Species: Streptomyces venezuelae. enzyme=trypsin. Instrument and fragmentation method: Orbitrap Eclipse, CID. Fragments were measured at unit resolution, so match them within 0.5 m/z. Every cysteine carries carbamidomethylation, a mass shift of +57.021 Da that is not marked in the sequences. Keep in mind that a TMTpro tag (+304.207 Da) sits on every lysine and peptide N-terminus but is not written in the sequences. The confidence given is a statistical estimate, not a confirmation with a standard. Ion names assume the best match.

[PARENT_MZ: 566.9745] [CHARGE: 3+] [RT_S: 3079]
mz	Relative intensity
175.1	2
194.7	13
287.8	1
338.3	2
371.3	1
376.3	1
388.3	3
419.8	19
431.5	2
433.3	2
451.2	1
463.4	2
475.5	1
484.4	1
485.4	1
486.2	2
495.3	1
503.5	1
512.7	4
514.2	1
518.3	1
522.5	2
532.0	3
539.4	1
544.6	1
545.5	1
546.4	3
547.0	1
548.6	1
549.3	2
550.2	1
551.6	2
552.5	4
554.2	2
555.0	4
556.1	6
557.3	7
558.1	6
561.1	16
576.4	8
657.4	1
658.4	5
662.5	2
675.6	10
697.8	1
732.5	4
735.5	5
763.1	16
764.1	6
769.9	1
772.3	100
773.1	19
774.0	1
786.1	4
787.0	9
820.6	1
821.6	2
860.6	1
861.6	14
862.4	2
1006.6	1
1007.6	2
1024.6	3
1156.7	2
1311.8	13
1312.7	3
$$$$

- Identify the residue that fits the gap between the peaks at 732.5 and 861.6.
  The distance between the peaks is 129.1, which fits the residue mass of glutamate (E), 129.0.

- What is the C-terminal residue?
  Arginine (R)

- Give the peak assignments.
  y1 175.1, y3 388.3, y3^2 194.7, y7^2 419.8, b3 576.4, b5 732.5, b6 861.6, b10 1311.8, b12^2 763.1, y4-NH3 486.2, y5-NH3 557.3, y6-NH3 658.4, y9-NH3 1007.6, b4 or y6 675.6, parent-H2O^3 561.1, b6 M+1 862.4, b10 M+1 1312.7

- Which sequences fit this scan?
    ASLVGEYTADGRR, probability 0.99

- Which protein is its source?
  Agd3 deacetylase domain-containing protein (DEJ46_28950, A0A5P2AYL6), residues 227 to 239.

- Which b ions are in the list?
  b3, b5, b6, b10 and b12.